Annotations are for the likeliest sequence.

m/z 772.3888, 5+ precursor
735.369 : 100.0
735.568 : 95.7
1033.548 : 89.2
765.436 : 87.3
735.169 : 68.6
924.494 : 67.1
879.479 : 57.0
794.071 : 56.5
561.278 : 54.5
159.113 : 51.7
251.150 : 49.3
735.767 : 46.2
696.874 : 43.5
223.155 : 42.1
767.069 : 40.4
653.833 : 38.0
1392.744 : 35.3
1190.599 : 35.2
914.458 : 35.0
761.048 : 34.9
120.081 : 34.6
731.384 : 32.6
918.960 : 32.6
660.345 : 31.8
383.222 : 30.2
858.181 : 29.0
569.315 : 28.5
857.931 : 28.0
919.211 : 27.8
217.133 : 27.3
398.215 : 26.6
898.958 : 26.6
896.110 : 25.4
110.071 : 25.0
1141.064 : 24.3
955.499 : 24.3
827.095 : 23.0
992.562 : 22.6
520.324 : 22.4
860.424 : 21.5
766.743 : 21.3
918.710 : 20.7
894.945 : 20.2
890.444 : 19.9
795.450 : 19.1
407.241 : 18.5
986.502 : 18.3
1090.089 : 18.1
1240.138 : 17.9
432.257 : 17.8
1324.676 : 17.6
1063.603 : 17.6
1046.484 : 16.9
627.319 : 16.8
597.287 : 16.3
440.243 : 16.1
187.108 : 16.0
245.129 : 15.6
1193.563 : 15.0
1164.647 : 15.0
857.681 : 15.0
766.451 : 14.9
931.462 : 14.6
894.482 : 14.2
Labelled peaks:
110.07: imm H
120.08: imm F
159.11: a_2
187.11: b_2
398.22: y_4
561.28: y_5
597.29: y_11^2
660.35: y_6
731.38: y_7
735.17: y_36^5
735.37: y_36^5 iso1
735.57: y_36^5 iso2
735.77: y_36^5 iso3
860.42: y_8
896.11: y_27^3
931.46: y_9
1046.48: y_10
1193.56: y_11
1324.68: b_27-NH3^2
Sequence: SVPFGDELKAQPQGGGVTLREADGGVVFDAEAVYGKGH
Estimated confidence: fairly confident
Formula: C170H261N47O56
Calculated mass: 3856.9020 Da
Cleavages seen: 10 of 37
Neutral mass: 3856.908 Da

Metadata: Species of origin: Akkermansia muciniphila ATCC BAA-835. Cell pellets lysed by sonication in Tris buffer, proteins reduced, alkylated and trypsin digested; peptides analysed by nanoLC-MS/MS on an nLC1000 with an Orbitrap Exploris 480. Sample details: strain: MucT (ATCC BAA-835); material: cells; medium: basal medium; treatment: vehicle control; time: 21 h. The digesting enzyme was trypsin. Instrument and fragmentation method: Orbitrap Exploris 480, HCD.